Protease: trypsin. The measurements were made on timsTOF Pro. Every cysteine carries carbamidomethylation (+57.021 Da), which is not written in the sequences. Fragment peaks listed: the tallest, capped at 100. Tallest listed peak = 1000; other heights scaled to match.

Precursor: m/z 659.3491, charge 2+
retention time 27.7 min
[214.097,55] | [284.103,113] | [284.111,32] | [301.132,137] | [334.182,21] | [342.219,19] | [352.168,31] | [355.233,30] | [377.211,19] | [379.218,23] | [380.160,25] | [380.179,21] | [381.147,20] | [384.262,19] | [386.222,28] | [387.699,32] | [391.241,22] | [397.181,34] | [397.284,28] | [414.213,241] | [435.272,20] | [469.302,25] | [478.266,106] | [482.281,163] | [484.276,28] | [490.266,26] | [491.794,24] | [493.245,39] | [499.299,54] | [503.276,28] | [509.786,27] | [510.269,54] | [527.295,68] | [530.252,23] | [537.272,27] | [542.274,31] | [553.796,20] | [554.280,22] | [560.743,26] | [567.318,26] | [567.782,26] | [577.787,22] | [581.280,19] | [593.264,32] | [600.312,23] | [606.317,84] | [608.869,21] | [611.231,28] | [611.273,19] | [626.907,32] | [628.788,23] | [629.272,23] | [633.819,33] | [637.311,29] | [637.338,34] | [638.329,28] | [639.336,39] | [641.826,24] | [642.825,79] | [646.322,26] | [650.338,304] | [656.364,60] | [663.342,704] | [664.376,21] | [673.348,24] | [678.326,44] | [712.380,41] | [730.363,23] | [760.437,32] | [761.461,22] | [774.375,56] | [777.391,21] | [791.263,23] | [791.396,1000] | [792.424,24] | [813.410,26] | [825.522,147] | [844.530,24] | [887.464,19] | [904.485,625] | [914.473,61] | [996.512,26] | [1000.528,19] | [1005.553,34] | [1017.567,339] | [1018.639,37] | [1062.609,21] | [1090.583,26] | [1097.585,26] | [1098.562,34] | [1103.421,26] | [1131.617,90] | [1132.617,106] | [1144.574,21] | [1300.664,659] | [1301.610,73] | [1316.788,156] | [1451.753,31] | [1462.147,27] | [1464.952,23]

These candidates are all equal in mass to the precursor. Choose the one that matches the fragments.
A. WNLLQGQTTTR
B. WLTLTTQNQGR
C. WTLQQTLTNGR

Best fit: A

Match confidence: 99%
Explained peaks:
377.211  y3
478.266  y4
606.317  y5
663.342  y6
791.396  y7
904.485  y8
1017.567  y9
1131.617  y10
301.132  b2
414.213  b3
527.295  b4
712.380  b6
646.322  y6-17
774.375  y7-17
887.464  y8-17
1000.528  y9-17
284.103  b2-17
397.181  b3-17
510.269  b4-17
637.338  b5-18
638.329  b5-17
386.222  a3
499.299  a4
650.338  precursor-18^2+
355.233  internal-LLQ
1132.617  y10 iso1